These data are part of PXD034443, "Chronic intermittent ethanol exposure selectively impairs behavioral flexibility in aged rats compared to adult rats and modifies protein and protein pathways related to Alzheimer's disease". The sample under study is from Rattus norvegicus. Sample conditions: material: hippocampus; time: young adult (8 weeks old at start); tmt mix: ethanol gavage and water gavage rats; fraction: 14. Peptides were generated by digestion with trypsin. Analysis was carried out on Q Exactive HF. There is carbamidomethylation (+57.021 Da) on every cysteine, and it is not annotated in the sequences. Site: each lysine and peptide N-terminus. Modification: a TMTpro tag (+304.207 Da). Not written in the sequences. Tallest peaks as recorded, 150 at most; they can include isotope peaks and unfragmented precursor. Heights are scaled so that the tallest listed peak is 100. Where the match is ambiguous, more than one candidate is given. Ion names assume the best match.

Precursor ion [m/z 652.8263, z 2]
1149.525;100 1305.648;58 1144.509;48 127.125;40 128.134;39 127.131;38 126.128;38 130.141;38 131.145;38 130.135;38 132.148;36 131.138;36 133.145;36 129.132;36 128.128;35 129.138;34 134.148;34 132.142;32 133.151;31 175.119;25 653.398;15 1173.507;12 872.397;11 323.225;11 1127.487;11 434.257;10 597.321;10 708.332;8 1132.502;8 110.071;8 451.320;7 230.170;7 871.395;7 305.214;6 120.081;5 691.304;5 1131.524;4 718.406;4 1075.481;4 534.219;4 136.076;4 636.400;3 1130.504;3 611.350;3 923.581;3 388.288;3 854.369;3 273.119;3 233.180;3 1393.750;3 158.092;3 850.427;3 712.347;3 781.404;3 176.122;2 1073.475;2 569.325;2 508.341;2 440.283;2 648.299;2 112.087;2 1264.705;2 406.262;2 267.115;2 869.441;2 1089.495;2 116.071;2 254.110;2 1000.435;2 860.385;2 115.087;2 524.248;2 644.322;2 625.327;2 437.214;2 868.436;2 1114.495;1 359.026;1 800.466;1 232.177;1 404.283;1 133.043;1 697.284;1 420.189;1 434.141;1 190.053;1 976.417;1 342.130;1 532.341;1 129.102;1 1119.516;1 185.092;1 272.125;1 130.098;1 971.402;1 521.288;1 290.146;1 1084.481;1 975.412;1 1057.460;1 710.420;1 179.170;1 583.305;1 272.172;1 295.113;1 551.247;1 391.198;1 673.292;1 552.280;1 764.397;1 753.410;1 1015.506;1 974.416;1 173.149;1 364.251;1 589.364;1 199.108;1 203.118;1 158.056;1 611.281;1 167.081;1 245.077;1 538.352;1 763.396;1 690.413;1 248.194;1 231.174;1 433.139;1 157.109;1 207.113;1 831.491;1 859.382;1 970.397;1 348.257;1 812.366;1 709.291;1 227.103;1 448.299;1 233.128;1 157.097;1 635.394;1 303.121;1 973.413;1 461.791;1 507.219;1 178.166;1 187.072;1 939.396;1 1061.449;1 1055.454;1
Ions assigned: 175.119 y1+ +R | 290.146 y2+ +D | 437.214 y3+ +F | 524.248 y4+ +S | 611.281 y5+ +S | 708.332 y6+ +P | 871.395 y7+ +Y | 434.257 b1+ +E | 597.321 b2+ +Y | 781.404 b4+ +PS | 868.436 b5+ +S | 1015.506 b6+ +F | 157.109 y1-H2O+ | 158.092 y1-NH3+ | 273.119 y2-NH3+ | 420.189 y3-NH3+ | 507.219 y4-NH3+ | 254.110 y4-NH3++ | 691.304 y6-NH3+ | 854.369 y7-NH3+ | 763.396 b4-H2O+ | 850.427 b5-H2O+ | 406.262 a1+ | 569.325 a2+ | 753.410 a4+ | 272.125 int PSS | 534.219 int PSSFD | 112.087 immonium R-NH3 | 120.081 immonium F | 136.076 immonium Y | 305.214 whole tag | 126.128 reporter ion | 127.125 reporter ion | 127.131 reporter ion | 128.128 reporter ion | 128.134 reporter ion | 129.132 reporter ion | 129.138 reporter ion | 130.135 reporter ion | 130.141 reporter ion | 131.138 reporter ion | 131.145 reporter ion | 132.142 reporter ion | 132.148 reporter ion | 133.145 reporter ion | 133.151 reporter ion | 134.148 reporter ion | 176.122 y1+ M+1
Match: EYPSSFDR
Reliability: almost certain
PTMs: only the fixed ones; Molecular formula: C52[13C]7H86N12[15N]2O19; Calculated mass: 1303.6369 Da; Precursor mass error: +0.9 ppm; Bond coverage: 7 of 7; Precursor neutral mass: 1303.638 Da